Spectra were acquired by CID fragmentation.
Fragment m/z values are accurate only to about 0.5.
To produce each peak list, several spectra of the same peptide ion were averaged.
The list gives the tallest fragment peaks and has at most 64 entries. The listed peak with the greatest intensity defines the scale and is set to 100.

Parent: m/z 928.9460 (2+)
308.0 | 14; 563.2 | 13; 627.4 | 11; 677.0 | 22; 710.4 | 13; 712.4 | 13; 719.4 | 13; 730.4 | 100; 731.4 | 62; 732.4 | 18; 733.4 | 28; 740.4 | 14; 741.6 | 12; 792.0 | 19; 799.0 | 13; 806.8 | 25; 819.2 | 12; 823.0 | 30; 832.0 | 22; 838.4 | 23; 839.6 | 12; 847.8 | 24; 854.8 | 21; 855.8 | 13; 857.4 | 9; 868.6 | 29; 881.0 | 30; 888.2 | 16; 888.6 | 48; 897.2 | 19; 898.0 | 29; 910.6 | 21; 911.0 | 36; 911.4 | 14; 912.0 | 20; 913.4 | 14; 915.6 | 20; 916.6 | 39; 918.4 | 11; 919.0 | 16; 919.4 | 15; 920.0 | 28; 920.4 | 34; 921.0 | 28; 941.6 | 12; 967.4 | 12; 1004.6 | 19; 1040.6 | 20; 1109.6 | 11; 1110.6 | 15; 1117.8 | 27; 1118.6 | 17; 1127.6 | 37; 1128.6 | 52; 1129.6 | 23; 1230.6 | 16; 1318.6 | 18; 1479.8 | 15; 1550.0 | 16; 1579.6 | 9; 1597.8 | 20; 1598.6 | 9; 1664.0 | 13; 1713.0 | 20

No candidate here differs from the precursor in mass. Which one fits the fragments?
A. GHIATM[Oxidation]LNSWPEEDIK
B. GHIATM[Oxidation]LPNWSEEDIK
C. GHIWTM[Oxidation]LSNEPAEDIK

Candidate A, GHIATM[Oxidation]LNSWPEEDIK. Matches (b and y ions) = 16 for A, 12 for B and 9 for C.

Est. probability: 0.99
Interpreted peaks: 730.4 = y6 | 916.6 = y7 | 1117.8 = y9 | 1230.6 = y10 | 1550.0 = y13 | 832.0 = y14 2+ | 627.4 = b6 | 740.4 = b7 | 941.6 = b9 | 1127.6 = b10 | 1597.8 = b14 | 1109.6 = b10-H2O | 1110.6 = b10-NH3 | 712.4 = a7 or y6-H2O | 920.4 = prec-H2O 2+ | 731.4 = y6 isotope